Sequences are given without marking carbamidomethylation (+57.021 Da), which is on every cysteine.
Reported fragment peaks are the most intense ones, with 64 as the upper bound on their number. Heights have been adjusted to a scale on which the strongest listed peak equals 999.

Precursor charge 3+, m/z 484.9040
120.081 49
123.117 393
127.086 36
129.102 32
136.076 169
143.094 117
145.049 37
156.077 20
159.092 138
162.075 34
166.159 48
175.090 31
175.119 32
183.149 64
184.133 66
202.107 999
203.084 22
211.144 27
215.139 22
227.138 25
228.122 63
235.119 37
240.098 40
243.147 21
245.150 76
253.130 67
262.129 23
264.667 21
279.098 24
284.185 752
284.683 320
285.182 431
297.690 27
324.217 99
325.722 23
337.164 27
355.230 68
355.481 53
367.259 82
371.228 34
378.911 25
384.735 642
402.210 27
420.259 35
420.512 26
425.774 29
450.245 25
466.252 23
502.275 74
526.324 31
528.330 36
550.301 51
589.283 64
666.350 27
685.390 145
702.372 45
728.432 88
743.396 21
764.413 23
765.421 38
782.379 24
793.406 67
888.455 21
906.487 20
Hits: {"YDGNPLAQQHGPR": 0.65, "something unlisted": 0.35}
Measured neutral mass: 1451.690 Da
Annotated peaks:
imm Y 136.076
y1 175.119
b2 279.098
y4 466.252
y9²⁺ 502.275
y7 793.406
y8 906.487

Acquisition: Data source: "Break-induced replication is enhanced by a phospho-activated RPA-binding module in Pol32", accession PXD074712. The study's record names Escherichia coli and Saccharomyces cerevisiae. Sample details: material: recombinant Trx-Pol32 RBM (aa 248-264) fusion protein expressed in E. coli; treatment: in vitro kinase reaction with TAP-tagged Cdc7. Protein cleavage by trypsin. The fragmentation method was HCD, and the measurements were made on Orbitrap Exploris 480.